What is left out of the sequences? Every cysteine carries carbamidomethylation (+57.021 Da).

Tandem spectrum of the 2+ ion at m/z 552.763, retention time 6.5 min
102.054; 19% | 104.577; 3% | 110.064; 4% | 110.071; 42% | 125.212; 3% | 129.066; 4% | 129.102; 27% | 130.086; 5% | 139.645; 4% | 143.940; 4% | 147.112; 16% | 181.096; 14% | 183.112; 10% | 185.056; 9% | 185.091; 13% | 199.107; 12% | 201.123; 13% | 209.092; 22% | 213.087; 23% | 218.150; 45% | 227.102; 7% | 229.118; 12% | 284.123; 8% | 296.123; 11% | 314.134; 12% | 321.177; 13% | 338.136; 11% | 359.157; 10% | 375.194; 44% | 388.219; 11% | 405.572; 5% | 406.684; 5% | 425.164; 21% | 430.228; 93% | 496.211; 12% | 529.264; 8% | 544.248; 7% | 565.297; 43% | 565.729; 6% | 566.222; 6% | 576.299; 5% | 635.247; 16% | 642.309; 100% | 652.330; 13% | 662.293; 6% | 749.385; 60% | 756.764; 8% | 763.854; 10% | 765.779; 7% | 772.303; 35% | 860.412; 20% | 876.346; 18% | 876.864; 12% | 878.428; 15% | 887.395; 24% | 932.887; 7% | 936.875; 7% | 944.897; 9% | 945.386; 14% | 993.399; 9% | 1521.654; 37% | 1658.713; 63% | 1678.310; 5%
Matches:
1) EPEPSPFSSK - high
PTMs: none
Chemical formula: C49H73N11O18
Monoisotopic mass: 1103.5135 Da
Explained intensity: 31%
Cleavages seen: 6 of 9
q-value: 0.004
Precursor neutral mass: 1103.511 Da
Order taken from the database: E1-P2, P6-F7
Peak labels:
ion	m/z
a1	102.054
y1-H2O	129.102
y1-NH3	130.086
y1	147.112
a2	199.107
b2-H2O	209.092
b2	227.102
int. EPS-H2O	296.123
int. EPS	314.134
y3	321.177
b3-H2O	338.136
y7++	375.194
precursor-NH3++	544.248
y5	565.297
y6	652.330
y7	749.385
y8-H2O	860.412
y8	878.428

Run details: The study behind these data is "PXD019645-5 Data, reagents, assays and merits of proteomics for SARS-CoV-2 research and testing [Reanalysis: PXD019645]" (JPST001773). The proteins had been digested by trypsin. MS instrument: Orbitrap Fusion Lumos.